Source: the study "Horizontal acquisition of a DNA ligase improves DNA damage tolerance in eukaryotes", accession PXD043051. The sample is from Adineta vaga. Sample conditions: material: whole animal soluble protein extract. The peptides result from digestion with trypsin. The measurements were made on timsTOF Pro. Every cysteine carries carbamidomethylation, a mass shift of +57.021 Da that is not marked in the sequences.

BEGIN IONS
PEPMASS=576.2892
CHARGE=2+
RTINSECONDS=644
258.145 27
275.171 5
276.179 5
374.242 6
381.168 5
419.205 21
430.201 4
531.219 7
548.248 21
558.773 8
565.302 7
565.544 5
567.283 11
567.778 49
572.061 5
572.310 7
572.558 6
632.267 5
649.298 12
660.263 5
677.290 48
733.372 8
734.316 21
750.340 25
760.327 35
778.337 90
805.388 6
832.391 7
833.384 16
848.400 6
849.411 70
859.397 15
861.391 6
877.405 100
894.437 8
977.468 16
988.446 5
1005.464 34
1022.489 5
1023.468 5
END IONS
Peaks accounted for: 258.145: y2-NH3 | 275.171: y2 | 276.179: a2 | 374.242: y3 | 419.205: b3 | 430.201: b7-H2O²⁺ | 531.219: b4-NH3 | 548.248: b4 | 567.283: p-H2O²⁺ | 567.778: p-NH3²⁺ | 649.298: a5 | 660.263: b5-NH3 | 677.290: b5 | 733.372: y6 | 750.340: a6 | 760.327: b6-H2O | 778.337: b6 | 848.400: y7 | 849.411: a7 | 859.397: b7-H2O | 877.405: b7 | 977.468: a8 | 988.446: b8-NH3 | 1005.464: b8
Likeliest peptide: RFDEETVQK [almost certain]
Modified residues: none; Molecular formula: C49H78N14O18; Mass error: +1.7 ppm; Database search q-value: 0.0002; Observed mass: 1150.564 Da; Order not fixed by the main ion series: R1-F2